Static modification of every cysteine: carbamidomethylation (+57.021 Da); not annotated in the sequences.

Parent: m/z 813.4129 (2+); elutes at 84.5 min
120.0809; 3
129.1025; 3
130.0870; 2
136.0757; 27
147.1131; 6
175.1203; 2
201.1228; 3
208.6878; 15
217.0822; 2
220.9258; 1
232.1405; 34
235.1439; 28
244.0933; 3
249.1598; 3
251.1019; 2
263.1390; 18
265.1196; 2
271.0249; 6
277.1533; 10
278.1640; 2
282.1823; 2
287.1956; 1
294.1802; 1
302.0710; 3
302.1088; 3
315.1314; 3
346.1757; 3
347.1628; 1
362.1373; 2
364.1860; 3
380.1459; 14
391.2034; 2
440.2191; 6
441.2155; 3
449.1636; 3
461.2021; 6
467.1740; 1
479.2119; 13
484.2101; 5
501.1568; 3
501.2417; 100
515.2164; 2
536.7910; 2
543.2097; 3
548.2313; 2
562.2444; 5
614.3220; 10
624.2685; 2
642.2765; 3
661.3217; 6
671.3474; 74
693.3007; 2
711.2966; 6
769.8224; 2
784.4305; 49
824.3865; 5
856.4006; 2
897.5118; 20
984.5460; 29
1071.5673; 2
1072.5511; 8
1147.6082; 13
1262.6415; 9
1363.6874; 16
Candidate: VYTDYSIIGIPGDGR
Estimated probability: 99%
Modified residues: none; Molecular formula: C73H112N18O24; Precursor mass error: +1.0 ppm; Share of listed intensity explained: 81%; Cleavages seen: 12 of 14; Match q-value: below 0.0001
Marked peaks: {"y5": 501.2417, "y7": 671.3474, "y8": 784.4305, "y2": 232.1405, "y10": 984.5460, "a2": 235.1439, "Y immonium": 136.0757, "y9": 897.5118, "b2": 263.1390, "y13": 1363.6874, "YTD internal": 380.1459, "y11": 1147.6082, "b4": 479.2119, "y6": 614.3220, "y12": 1262.6415, "b4-H2O": 461.2021, "b6-H2O": 711.2966, "b7-H2O": 824.3865, "y5-NH3": 484.2101, "b3-H2O": 346.1757, "SI internal": 201.1228, "YTDY internal": 543.2097, "b3": 364.1860, "b5": 642.2765, "YTD-H2O internal": 362.1373, "YS internal": 251.1019, "TD internal": 217.0822, "b5-H2O": 624.2685, "y1": 175.1203, "YT internal": 265.1196, "TDYS internal": 467.1740, "y3": 347.1628}

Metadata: Taxonomy: Arabidopsis thaliana. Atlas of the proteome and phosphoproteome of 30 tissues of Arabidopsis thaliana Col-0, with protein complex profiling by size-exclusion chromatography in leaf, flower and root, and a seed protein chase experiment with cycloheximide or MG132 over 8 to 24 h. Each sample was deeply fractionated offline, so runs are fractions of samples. Conditions of this sample: strain: Columbia-0; genotype: wild type. Protease: trypsin. The spectra come from Q Exactive HF, and fragmentation was by HCD.